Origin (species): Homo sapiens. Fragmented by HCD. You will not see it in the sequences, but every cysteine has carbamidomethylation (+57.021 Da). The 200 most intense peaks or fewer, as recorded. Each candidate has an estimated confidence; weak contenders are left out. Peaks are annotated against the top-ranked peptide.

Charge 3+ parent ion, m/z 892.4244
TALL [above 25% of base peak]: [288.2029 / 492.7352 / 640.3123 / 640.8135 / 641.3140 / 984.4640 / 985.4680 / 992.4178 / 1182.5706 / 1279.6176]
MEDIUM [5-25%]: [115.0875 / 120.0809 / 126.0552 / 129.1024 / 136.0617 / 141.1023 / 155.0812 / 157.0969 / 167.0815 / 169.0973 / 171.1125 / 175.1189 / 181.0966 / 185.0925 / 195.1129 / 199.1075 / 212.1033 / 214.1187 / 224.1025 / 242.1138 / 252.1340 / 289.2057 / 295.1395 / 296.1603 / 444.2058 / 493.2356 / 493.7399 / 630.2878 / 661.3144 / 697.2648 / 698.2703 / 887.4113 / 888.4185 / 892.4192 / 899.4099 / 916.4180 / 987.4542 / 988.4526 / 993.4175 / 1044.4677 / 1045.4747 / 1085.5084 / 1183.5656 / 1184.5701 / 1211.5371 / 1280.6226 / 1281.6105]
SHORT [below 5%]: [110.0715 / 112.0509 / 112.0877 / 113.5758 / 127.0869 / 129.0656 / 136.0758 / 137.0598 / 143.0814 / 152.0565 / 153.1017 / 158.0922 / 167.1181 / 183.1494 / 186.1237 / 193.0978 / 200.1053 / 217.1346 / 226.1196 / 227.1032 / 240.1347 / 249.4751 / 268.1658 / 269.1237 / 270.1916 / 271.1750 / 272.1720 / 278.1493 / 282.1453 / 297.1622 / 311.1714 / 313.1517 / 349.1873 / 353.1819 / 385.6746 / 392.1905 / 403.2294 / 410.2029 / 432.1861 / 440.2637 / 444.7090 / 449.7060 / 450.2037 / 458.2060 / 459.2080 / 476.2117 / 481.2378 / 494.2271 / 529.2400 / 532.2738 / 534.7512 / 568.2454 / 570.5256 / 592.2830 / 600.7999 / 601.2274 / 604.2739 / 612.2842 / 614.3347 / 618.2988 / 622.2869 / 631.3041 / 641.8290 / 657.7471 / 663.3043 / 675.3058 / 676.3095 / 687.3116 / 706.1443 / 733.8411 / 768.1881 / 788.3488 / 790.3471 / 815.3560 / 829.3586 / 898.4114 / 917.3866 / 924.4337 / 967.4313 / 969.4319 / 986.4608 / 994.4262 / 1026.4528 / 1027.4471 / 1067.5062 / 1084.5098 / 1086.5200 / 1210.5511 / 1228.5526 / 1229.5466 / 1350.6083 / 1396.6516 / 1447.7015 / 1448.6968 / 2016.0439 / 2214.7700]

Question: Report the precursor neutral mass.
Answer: 2674.251 Da, found by subtracting 1.00728 from the m/z and multiplying the difference by 3.

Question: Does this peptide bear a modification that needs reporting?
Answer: No.

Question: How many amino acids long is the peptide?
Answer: 26 residues long.

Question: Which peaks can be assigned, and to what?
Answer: 175.1189 [y1], 288.2029 [y2], 403.2294 [y3], 532.2738 [y4], 661.3144 [y5], 887.4113 [y7], 444.2058 [y7++], 984.4640 [y8], 492.7352 [y8++], 1085.5084 [y9], 1182.5706 [y10], 1279.6176 [y11], 640.3123 [y11++], 1447.7015 [y13], 199.1075 [b2], 313.1517 [b3], 410.2029 [b4], 630.2878 [b6], 687.3116 [b7], 788.3488 [b8], 916.4180 [b9], 987.4542 [b10], 1044.4677 [b11], 1228.5526 [b13], 1396.6516 [b15], 158.0922 [y1-NH3], 270.1916 [y2-H2O], 271.1750 [y2-NH3], 967.4313 [y8-NH3], 1067.5062 [y9-H2O], 534.7512 [y9-NH3++], 631.3041 [y11-H2O++], 181.0966 [b2-H2O], 295.1395 [b3-H2O], 392.1905 [b4-H2O], 612.2842 [b6-H2O], 898.4114 [b9-H2O], 969.4319 [b10-H2O], 1026.4528 [b11-H2O], 1027.4471 [b11-NH3], 1210.5511 [b13-H2O], 1211.5371 [b13-NH3], 171.1125 [a2], 888.4185 [a9], 892.4192 [p+++], 127.0869 [int(PG-CO)], 129.0656 [int(AG)], 141.1023 [int(PA-CO)], 155.0812 [int(PG)], 157.0969 [int(PS-CO)], 167.0815 [int(PS-H2O)], 167.1181 [int(PP-CO)], 169.0973 [int(PA)], 185.0925 [int(PS)], 195.1129 [int(PP)], 212.1033 [int(PN)], 224.1025 [int(GPS-H2O)], 226.1196 [int(AGP)], 227.1032 [int(PE)], 242.1138 [int(GPS)], 269.1237 [int(NPG)], 278.1493 [int(PPT-H2O)], 282.1453 [int(PSP)], 296.1603 [int(PPT)], 353.1819 [int(PSPA)], 432.1861 [int(NPGY)], 476.2117 [int(PGYGT)], 529.2400 [int(PNPGY)], 604.2739 [int(PGYGTQ)], 697.2648 [int(PPEEED)], 112.0877 [immonium R-NH3], 136.0758 [immonium Y], 289.2057 [y2 isotope], 297.1622 [int(PPT) isotope], 444.7090 [y7++ isotope], 493.2356 [y8++ isotope], 493.7399 [y8++ 2nd isotope], 640.8135 [y11++ isotope], 641.3140 [y11++ 2nd isotope], 698.2703 [int(PPEEED) isotope], 985.4680 [y8 isotope], 988.4526 [b10 isotope], 1045.4747 [b11 isotope], 1086.5200 [y9 isotope], 1183.5656 [y10 isotope], 1184.5701 [y10 2nd isotope], 1229.5466 [b13 isotope], 1280.6226 [y11 isotope], 1448.6968 [y13 isotope]

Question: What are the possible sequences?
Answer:
- TPNPGYGTQAGPSPAPPTPPEEEDLR (almost certain, 99%)

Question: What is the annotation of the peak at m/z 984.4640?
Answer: m/z 984.4640 is assigned as y8, that is, the last 8 residues (PPEEEDLR), charge 1+.

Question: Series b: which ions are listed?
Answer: b2, b3, b4, b6, b7, b8, b9, b10, b11, b13 and b15.

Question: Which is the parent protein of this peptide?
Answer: Mucolipin-1 (MCOLN1, Q9GZU1), residues 17 to 42.

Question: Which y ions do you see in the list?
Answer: y1, y2, y3, y4, y5, y7, y8, y9, y10, y11 and y13.